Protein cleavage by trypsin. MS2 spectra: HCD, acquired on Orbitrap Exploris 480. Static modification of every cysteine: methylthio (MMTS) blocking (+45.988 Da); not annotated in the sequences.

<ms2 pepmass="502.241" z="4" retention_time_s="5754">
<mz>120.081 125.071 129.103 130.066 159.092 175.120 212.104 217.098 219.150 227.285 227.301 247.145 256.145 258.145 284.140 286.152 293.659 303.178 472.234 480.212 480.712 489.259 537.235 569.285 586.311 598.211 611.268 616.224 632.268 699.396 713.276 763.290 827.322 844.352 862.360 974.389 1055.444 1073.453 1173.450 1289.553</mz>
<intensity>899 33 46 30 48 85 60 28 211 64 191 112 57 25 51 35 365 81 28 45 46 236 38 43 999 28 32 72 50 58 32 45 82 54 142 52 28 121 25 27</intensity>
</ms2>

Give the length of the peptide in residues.
Peptide length = 16 residues.

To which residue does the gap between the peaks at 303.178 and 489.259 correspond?
Difference 186.081, in line with tryptophan (W) (residue mass 186.079).

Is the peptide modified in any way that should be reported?
No, nothing to report.

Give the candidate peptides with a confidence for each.
VFCVHTEPNFSLPWQR [firm, 99%]

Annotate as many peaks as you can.
120.08 (immonium F) | 159.09 (immonium W) | 175.12 (y1) | 212.10 (int PN) | 219.15 (a2) | 247.15 (b2) | 256.15 (int PW-CO) | 284.14 (int PW) | 286.15 (y2-NH3) | 293.66 (y4^2) | 303.18 (y2) | 472.23 (y3-NH3) | 480.21 (b8^2) | 480.71 (b8^2 M+1) | 489.26 (y3) | 537.24 (b9^2) | 569.29 (y4-NH3) | 586.31 (y4) | 632.27 (b5) | 699.40 (y5) | 844.35 (b7-H2O) | 862.36 (b7) | 1055.44 (b9-H2O) | 1073.45 (b9) | 1289.55 (b11-H2O)

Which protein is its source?
Protease Do-like 9 (DEGP9, Q9FL12), residues 131 to 146; the same sequence is also encoded elsewhere (other genes: 1).

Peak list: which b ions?
b2, b5, b7, b8 and b9.

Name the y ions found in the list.
y1, y2, y3, y4 and y5.